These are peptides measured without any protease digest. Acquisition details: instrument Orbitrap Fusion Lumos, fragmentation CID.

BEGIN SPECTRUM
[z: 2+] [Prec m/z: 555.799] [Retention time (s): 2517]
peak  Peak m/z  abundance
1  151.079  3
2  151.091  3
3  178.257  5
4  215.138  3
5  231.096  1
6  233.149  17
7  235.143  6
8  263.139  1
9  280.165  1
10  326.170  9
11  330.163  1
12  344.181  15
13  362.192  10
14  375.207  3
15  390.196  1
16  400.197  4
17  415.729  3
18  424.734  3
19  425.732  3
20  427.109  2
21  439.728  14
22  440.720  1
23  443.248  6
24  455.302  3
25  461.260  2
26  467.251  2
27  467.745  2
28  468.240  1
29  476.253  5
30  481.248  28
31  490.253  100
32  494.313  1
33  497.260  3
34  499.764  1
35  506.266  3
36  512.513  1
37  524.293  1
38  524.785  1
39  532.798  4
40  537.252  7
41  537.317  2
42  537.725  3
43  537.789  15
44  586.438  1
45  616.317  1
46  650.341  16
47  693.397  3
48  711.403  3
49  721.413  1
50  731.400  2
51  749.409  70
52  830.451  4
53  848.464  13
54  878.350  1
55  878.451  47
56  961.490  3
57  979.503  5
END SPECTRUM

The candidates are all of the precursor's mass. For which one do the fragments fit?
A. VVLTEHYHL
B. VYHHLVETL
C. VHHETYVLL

The answer is B.

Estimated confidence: 0.99
Matched peaks:
ion	m/z
y2-H2O	215.138
internal-ET	231.096
y2	233.149
a2	235.143
b2	263.139
internal-VET	330.163
y3-H2O	344.181
y3	362.192
b6²⁺	375.207
b3	400.197
y7-H2O²⁺	415.729
y7²⁺	424.734
b7²⁺	439.728
y4-H2O	443.248
y4	461.260
b8-H2O²⁺	481.248
b8²⁺	490.253
y8-H2O²⁺	497.260
y8²⁺	506.266
b4	537.252
b5	650.341
y6-H2O	693.397
y6	711.403
a6	721.413
b6-H2O	731.400
b6	749.409
y7-H2O	830.451
y7	848.464
b7	878.451
b8-H2O	961.490
b8	979.503